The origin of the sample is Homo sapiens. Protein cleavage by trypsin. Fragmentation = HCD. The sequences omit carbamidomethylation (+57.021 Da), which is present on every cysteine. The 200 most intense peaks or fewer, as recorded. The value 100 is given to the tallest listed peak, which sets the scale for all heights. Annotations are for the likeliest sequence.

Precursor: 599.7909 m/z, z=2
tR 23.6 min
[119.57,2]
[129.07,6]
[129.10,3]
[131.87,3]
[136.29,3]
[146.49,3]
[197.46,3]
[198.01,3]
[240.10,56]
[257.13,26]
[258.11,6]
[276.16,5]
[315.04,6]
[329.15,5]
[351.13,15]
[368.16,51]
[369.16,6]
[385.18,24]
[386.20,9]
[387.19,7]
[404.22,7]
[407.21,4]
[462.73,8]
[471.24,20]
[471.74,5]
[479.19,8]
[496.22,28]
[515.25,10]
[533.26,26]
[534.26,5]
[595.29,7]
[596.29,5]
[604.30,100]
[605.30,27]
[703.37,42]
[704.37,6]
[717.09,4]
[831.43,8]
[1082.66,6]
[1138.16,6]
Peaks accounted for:
- 129.10: y1-H2O
- 240.10: b2
- 257.13: QQ internal
- 258.11: EQ internal
- 276.16: y2
- 329.15: AEQ internal
- 351.13: b3-NH3
- 368.16: b3
- 369.16: b3 iso1
- 385.18: QQQ internal
- 386.20: y3-H2O
- 387.19: y3-NH3
- 404.22: y3
- 407.21: y7-H2O(2+)
- 471.24: y8-H2O(2+)
- 471.74: y8-H2O(2+) iso1
- 479.19: b4-NH3
- 496.22: b4
- 515.25: y4-H2O
- 533.26: y4
- 534.26: y4 iso1
- 595.29: b5
- 596.29: b5 iso1
- 604.30: y5
- 605.30: y5 iso1
- 703.37: y6
- 704.37: y6 iso1
- 831.43: y7
Assignment: (-17.03)-QQQQVAEQEK, probability 0.99
Modified residues: cyclisation to pyroglutamate on the N-terminus | Elemental formula: C49H79N15O20 | Precursor error: +3.9 ppm | Explained intensity: 91% | Observed mass: 1197.567 Da | Residues the ladder does not order: Q1-Q2, E9-K10